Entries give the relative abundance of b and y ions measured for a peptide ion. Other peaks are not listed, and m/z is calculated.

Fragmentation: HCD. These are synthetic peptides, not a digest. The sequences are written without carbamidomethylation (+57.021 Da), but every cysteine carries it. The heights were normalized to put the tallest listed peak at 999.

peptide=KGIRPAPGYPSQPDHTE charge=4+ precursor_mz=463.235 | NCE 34
148.060	40	y1
249.108	60	y2
299.627	150	y5++
312.203	10	b6++
360.729	20	b7++
375.545	30	b11+++
386.167	150	y3
389.240	260	b8++
407.172	20	y7++
455.309	20	b4
470.772	999	b9++
501.194	70	y4
519.298	50	b10++
562.814	60	b11++
598.247	450	y5
623.399	50	b6
777.473	230	b8
813.337	20	y7
940.536	170	b9

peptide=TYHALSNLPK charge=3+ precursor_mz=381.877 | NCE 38
147.113	450	y1
244.166	999	y2
357.250	70	y3
402.177	420	b3
440.256	20	y8++
471.293	50	y4
473.214	150	b4
558.325	60	y5
586.298	30	b5
671.409	20	y6
673.330	20	b6
742.446	30	y7

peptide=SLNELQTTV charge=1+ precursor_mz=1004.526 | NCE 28
201.123	100	b2
219.134	80	y2
315.166	210	b3
320.182	90	y3
444.209	999	b4
448.240	280	y4
557.293	569	b5
561.324	80	y5
685.352	320	b6
786.399	320	b7
887.447	100	b8

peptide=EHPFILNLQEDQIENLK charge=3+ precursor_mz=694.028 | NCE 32
147.113	230	y1
260.197	200	y2
267.109	719	b2
312.661	10	b5++
364.162	60	b3
369.203	90	b6++
372.716	20	y6++
374.240	470	y3
426.224	150	b7++
430.230	20	y7++
482.766	110	b8++
503.282	709	y4
511.230	310	b4
546.795	20	b9++
558.780	20	y9++
611.317	20	b10++
616.366	490	y5
624.314	959	b5
668.830	10	b11++
732.859	20	b12++
737.398	599	b6
744.425	270	y6
789.402	20	b13++
851.441	999	b7
859.452	629	y7
907.488	20	y15++
964.525	290	b8
988.495	869	y8
1092.584	90	b9
1116.553	210	y9
1221.626	20	b10
1229.637	40	y10
1336.653	10	b11
1343.680	30	y11
1464.712	10	b12

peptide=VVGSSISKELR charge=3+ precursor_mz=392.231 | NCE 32
175.119	190	y1
199.144	60	b2
288.203	260	y2
316.690	60	y5++
373.232	90	y6++
416.748	120	y7++
417.246	190	y3
460.264	100	y8++
488.775	290	y9++
538.309	70	y10++
545.341	180	y4
632.373	999	y5
745.457	210	y6
832.489	170	y7
919.521	50	y8
976.542	90	y9

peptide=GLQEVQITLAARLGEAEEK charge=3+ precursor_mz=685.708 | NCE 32
147.113	330	y1
171.113	330	b2
276.155	270	y2
299.171	280	b3
428.214	230	b4
476.235	150	y4
537.283	130	y10++
593.825	210	y11++
644.349	769	y12++
700.891	839	y13++
764.920	999	y14++
775.383	130	y7
814.454	829	y15++
878.976	739	y16++
931.484	60	y8
943.005	280	y17++
1002.521	190	y9
1073.559	410	y10
1186.643	250	y11
1287.690	539	y12
1400.774	230	y13

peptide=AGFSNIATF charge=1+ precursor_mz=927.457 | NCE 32
166.086	64	y1
267.134	170	y2
276.134	351	b3
363.166	255	b4
477.209	691	b5
590.293	999	b6
661.330	255	b7
762.378	96	b8

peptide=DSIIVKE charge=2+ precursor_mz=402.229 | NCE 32
148.060	80	y1
203.066	180	b2
276.155	999	y2
301.200	20	y5++
316.150	80	b3
375.224	410	y3
429.234	20	b4
488.308	410	y4
601.392	90	y5

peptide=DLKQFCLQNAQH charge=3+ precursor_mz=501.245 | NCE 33
156.077	999	y1
229.118	90	b2
235.111	30	y4++
284.135	60	y2
316.674	20	b5++
355.172	110	y3
357.213	40	b3
396.689	30	b6++
469.215	250	y4
485.272	100	b4
597.274	90	y5
632.340	100	b5
637.309	70	y10++
710.358	80	y6
792.371	80	b6
870.389	10	y7
1017.457	10	y8

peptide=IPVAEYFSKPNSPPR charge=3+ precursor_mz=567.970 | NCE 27
211.144	151	b2
310.213	57	b3
334.180	151	y6++
369.224	38	y3
381.250	38	b4
398.227	19	y7++
441.743	38	y8++
456.257	38	y4
510.292	19	b5
515.277	113	y9++
570.299	19	y5
596.809	264	y10++
661.330	264	y11++
667.352	321	y6
696.849	999	y12++
746.383	604	y13++
794.910	509	y14++
882.479	38	y8
1029.548	38	y9

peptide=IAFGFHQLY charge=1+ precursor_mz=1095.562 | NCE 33
182.081	80	y1
185.128	30	b2
389.218	140	b4
536.287	90	b5
560.283	559	y4
673.346	629	b6
707.351	40	y5
764.373	80	y6
801.404	999	b7
911.441	140	y7
914.488	390	b8
982.478	60	y8

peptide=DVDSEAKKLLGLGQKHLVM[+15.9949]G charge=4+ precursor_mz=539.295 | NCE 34
215.103	370	b2
223.075	569	y2
322.143	120	y3
330.130	70	b3
417.162	10	b4
435.227	20	y4
443.234	70	y8++
493.761	20	b9++
499.776	30	y9++
513.313	20	y14+++
528.287	90	y10++
536.992	50	y15+++
550.303	20	b10++
572.286	40	y5
580.006	30	y16+++
584.829	50	y11++
609.017	160	y17+++
611.679	40	b17+++
641.371	110	y12++
644.702	30	b18+++
647.359	999	y18+++
680.382	40	y19+++
700.381	50	y6
705.419	70	y13++
769.466	50	y14++
791.944	20	b15++
804.985	60	y15++
828.440	20	y7
869.506	30	y16++
885.461	140	y8
1055.567	60	y10

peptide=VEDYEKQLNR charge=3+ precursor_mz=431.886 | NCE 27
175.119	60	y1
229.118	160	b2
289.162	70	y2
329.703	70	y5++
344.145	30	b3
394.225	70	y6++
402.246	160	y3
475.756	330	y7++
530.305	300	y4
533.270	899	y8++
597.791	999	y9++
658.399	200	y5
787.442	120	y6
950.505	30	y7